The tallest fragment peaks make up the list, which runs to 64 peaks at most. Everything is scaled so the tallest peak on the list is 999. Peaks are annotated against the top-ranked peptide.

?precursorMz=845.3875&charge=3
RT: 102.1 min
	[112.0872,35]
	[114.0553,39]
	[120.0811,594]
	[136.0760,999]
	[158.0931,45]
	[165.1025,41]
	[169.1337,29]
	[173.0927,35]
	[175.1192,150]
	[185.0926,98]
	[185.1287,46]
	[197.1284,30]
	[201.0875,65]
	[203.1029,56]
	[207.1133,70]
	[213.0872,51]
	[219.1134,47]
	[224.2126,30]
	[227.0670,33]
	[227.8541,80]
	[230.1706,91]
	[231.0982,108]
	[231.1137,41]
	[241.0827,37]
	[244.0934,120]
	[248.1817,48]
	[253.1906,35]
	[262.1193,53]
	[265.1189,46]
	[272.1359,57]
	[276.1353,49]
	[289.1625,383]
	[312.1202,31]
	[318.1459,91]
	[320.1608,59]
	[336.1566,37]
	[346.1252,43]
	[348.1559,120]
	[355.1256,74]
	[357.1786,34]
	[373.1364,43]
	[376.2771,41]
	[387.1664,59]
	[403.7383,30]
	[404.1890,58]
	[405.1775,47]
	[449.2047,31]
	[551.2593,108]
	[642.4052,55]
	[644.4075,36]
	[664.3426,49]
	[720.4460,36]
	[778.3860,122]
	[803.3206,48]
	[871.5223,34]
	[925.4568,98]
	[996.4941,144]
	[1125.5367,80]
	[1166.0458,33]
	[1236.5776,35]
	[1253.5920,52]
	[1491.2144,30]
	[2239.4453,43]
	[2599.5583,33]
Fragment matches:
175.12: y1 +R
289.16: y2 +N
404.19: y3 +D
551.26: y4 +F
276.14: y4++
664.34: y5 +L
778.39: y6 +N
925.46: y7 +F
996.49: y8 +A
1125.54: y9 +E
1253.59: y10 +Q
114.06: b1 +[+42.0106]-A
185.09: b2 +A
348.16: b3 +Y
449.20: b4 +T
158.09: y1-NH3
272.14: y2-NH3
387.17: y3-NH3
1236.58: y10-NH3
803.32: b7-H2O
320.16: a3
173.09: int AE-CO
185.13: int LA
201.09: int AE
203.10: int TE-CO
213.09: int TE-H2O
219.11: int AF
231.10: int TE
244.09: int DQ
262.12: int FN
265.12: int YT
318.15: int AYT-H2O
336.16: int AYT
346.13: int TED
355.13: int EDQ-H2O
357.18: int DQL
373.14: int EDQ
405.18: int EFQ
112.09: immonium R-NH3
120.08: immonium F
136.08: immonium Y
Likeliest peptide: [+42.0106]-AAYTEDQLAEFQEAFNLFDNR, probability 99%
Mods: acetylation on the N-terminus
Elemental formula: C113H160N28O39
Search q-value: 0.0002
Stretches of unproven order: E5-F11

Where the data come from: The sample comes from Drosophila melanogaster. Sample conditions: extract: iPOND streptavidin pull-down of EdU-labelled nascent chromatin; multiplexed conditions: EdU pulse and thymidine chase replicates. Digestion protease: trypsin. Ions fragmented via HCD.